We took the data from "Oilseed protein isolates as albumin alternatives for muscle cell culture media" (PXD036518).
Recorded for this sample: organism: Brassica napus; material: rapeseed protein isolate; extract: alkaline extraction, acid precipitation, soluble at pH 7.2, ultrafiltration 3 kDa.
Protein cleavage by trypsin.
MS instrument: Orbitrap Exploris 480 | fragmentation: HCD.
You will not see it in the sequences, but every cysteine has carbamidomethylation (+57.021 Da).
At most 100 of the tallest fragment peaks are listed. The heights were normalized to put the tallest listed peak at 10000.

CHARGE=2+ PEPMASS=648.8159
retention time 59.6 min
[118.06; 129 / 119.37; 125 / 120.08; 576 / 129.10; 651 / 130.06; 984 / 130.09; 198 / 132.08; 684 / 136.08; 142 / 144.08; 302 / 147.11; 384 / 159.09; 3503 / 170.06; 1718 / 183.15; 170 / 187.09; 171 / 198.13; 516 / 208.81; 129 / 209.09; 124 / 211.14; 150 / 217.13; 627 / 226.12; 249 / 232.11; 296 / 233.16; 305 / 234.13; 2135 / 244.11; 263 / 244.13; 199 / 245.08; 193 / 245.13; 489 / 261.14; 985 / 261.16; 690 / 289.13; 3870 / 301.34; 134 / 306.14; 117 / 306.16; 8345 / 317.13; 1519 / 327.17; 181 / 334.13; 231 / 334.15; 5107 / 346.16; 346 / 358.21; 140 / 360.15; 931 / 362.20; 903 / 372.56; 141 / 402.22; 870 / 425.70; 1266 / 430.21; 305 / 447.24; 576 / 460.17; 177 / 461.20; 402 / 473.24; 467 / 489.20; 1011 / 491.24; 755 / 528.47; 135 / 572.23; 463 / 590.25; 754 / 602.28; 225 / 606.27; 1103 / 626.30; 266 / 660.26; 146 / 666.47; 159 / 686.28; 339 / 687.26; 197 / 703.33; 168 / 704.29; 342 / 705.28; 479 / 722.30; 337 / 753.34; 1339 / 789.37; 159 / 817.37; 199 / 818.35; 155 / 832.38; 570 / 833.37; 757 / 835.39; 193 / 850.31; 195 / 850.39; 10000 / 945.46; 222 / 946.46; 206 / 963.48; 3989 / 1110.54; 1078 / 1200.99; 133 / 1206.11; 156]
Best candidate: WFLPFDETNK (prob. 99%)
Elemental formula: C63H85N13O17
Calculated mass: 1295.6186 Da
Backbone bonds with an ion: 9 of 9
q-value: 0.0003
Measured neutral mass: 1295.617 Da
Residues the ladder does not order: none
Marked peaks: 850.39 -> y7, 306.16 -> a2, 334.15 -> b2, 963.48 -> y8, 159.09 -> imm W, 753.34 -> y6, 425.70 -> y7 2+, 606.27 -> y5, 1110.54 -> y9, 489.20 -> int. PFDE, 360.15 -> int. PFD, 362.20 -> y3, 833.37 -> y7-NH3, 491.24 -> y4, 590.25 -> int. PFDET, 261.16 -> y2, 129.10 -> y1-H2O, 217.13 -> int. PF-CO, 447.24 -> b3, 120.08 -> imm F, 832.38 -> y7-H2O, 245.13 -> int. PF, 473.24 -> y4-H2O, 147.11 -> y1, 704.29 -> int. PFDETN, 945.46 -> y8-H2O, 946.46 -> y8-NH3, 244.13 -> y2-NH3, 130.09 -> y1-NH3, 245.08 -> int. DE, 460.17 -> int. DETN, 183.15 -> int. LP-CO, 211.14 -> int. LP, 358.21 -> int. FLP